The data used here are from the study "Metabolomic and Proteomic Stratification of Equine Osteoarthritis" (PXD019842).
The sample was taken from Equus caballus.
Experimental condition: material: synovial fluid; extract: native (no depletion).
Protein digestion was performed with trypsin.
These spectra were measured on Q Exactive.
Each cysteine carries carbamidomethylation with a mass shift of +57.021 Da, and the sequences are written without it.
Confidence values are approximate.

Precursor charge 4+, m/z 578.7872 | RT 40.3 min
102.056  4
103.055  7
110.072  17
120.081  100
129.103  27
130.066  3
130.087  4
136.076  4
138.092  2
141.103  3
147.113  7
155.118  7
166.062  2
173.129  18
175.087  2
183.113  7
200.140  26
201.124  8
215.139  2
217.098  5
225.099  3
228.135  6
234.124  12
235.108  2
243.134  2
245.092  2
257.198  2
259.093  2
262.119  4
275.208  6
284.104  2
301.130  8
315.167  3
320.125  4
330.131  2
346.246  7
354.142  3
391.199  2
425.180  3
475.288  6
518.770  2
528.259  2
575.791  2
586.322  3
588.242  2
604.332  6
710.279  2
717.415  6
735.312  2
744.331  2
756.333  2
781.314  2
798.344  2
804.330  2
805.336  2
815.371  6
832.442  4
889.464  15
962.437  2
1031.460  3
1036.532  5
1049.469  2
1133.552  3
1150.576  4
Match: NLYHSEAFSINFGDIEEAKK (very high)
Modifications: none
Elemental formula: C104H154N26O34
Calculated monoisotopic mass: 2311.1121 Da
Matched intensity: 90%
Cleavages seen: 17 of 19
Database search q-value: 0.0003
Measured neutral mass: 2311.120 Da
Order not fixed by the main ion series: N1-L2, S5-E6
Peaks accounted for: 120.081 -> immonium F | 129.103 -> y1-H2O | 200.140 -> a2 | 173.129 -> internal SI-CO | 110.072 -> immonium H | 889.464 -> y8 | 234.124 -> internal NF-CO | 201.124 -> internal SI | 301.130 -> internal YH | 183.113 -> internal SI-H2O | 346.246 -> y3 | 147.113 -> y1 | 228.135 -> b2 | 717.415 -> y6 | 604.332 -> y5 | 475.288 -> y4 | 275.208 -> y2 | 815.371 -> b7 | 1036.532 -> y9 | 217.098 -> internal FS-H2O | 130.087 -> y1-NH3 | 136.076 -> immonium Y | 832.442 -> y7 | 102.056 -> immonium E | 320.125 -> internal FGD | 262.119 -> internal NF | 1150.576 -> y10 | 1031.460 -> b9-H2O | 225.099 -> internal HS | 425.180 -> internal HSEA | 1133.552 -> y10-NH3 | 586.322 -> y5-H2O | 315.167 -> internal SIN | 354.142 -> internal HSE | 259.093 -> internal EE | 744.331 -> b6 | 518.770 -> y9²⁺ | 235.108 -> internal FS | 528.259 -> b4 | 798.344 -> b7-NH3 | 575.791 -> y10²⁺ | 1049.469 -> b9 | 330.131 -> internal EEA | 257.198 -> y2-H2O | 243.134 -> internal IE | 215.139 -> internal IE-CO | 391.199 -> b3 | 962.437 -> b8